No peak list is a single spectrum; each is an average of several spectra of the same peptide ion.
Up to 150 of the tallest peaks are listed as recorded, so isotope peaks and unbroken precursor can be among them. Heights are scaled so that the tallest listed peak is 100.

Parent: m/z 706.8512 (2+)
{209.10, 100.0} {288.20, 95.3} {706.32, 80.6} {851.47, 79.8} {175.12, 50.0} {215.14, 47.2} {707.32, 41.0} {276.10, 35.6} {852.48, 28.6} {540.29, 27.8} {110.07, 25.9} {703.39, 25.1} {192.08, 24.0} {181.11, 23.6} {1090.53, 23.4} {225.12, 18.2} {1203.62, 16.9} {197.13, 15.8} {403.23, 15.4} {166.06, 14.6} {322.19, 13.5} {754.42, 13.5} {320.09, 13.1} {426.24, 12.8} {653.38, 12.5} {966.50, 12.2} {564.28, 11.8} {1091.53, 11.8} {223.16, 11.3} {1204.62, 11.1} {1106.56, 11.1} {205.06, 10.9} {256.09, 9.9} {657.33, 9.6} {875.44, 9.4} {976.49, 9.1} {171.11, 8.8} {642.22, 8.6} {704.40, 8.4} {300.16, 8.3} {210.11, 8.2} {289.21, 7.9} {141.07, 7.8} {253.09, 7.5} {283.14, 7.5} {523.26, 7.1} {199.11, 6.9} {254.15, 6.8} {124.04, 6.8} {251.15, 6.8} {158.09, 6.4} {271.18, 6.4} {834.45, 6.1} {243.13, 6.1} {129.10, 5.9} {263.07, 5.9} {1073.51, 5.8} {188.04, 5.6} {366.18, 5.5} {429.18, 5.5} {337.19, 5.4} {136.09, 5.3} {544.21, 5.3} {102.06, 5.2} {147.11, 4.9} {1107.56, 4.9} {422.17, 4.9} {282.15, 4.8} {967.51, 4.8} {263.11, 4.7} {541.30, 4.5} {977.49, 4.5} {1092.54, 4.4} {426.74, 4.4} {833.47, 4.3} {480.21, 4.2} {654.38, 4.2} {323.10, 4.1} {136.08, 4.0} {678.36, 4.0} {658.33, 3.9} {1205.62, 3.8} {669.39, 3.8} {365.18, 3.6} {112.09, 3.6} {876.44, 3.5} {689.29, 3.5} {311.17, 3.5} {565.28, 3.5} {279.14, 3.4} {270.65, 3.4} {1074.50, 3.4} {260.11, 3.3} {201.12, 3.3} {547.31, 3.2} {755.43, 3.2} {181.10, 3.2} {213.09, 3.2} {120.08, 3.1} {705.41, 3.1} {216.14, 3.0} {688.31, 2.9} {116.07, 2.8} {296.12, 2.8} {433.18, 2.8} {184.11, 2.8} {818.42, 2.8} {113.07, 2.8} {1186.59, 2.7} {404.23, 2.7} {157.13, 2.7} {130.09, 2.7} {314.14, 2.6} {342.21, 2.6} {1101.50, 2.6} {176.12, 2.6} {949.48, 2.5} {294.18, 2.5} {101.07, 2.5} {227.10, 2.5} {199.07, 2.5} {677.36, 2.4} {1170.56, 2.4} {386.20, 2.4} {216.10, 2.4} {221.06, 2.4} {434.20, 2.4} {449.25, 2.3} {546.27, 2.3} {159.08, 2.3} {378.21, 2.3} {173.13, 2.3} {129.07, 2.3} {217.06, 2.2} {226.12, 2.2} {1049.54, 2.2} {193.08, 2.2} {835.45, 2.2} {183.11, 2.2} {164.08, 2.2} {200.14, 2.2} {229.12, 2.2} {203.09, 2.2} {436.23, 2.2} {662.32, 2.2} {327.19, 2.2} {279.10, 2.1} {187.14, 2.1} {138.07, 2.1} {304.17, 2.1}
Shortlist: {"AHIN[Deamidated]TGDGVGMAIR": 0.98}
Modifications: deamidation on N4
Formula: C58H97N19O20S
Calculated mass: 1411.6878 Da
Matched intensity: 31%
Backbone bonds with an ion: 9 of 13
From protein: Succinate dehydrogenase flavoprotein subunit (sdhA, P0AC41)
Species: Escherichia coli
Order not shown by the fragments: A1-H2, G8-V9, G10-A12
Identified fragments: y1 175.12, y2 288.20, y5 547.31, y7 703.39, y8 818.42, y9 875.44, y10 976.49, b2 209.10, b3 322.19, y1-NH3 158.09, y2-NH3 271.18, y3-NH3 342.21, y11-H2O 1073.51, y12-H2O 1186.59, y13-H2O++ 662.32, b3-H2O 304.17, a2 181.11, internal GMA 260.11, internal HIN[Deamidated] 366.18, H immonium 110.07, R-NH3 immonium 112.09, y1 iso1 176.12, b2 iso1 210.11, y2 iso1 289.21, y7 iso1 704.40, y7 iso2 705.41, y9 iso1 876.44, y10 iso1 977.49, y11-H2O iso1 1074.50
Probably co-isolated: ELGM[Oxidation]DPTIHDIR/2 at m/z 706.85, with b2 243.13, b3 300.16, y3 403.23, y4 540.29, y5 653.38, y6 754.42, y7 851.47, y8 966.50, y10 1170.56

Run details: Sample species: Escherichia coli. Fragmentation by HCD.